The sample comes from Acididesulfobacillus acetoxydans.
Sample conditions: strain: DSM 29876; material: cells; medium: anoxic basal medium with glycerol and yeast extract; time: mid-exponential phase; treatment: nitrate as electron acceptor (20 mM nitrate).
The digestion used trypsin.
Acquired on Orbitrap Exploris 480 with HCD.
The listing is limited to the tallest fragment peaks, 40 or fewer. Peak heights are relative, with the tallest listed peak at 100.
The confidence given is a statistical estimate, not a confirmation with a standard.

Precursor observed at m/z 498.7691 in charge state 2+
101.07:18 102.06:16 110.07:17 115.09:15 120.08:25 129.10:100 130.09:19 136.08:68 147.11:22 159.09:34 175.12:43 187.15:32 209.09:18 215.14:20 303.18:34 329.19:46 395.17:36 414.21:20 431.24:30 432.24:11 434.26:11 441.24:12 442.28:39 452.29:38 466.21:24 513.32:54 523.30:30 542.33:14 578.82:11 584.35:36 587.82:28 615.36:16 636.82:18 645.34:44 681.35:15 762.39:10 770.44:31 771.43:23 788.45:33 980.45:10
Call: EPWAAIGPR 99%
Modifications: none
Formula: C46H69N13O12
Calculated monoisotopic mass: 995.5189 Da
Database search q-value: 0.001
From protein: Prephenate dehydratase (pheA, A0A8S0Y2P9)
Taxon: Acididesulfobacillus acetoxydans
Observed mass: 995.524 Da
Fragment annotation: 102.06: a1; 159.09: immonium W; 175.12: y1; 209.09: b2-H2O; 329.19: y3; 395.17: b3-H2O; 442.28: y4; 466.21: b4-H2O; 513.32: y5; 584.35: y6; 770.44: y7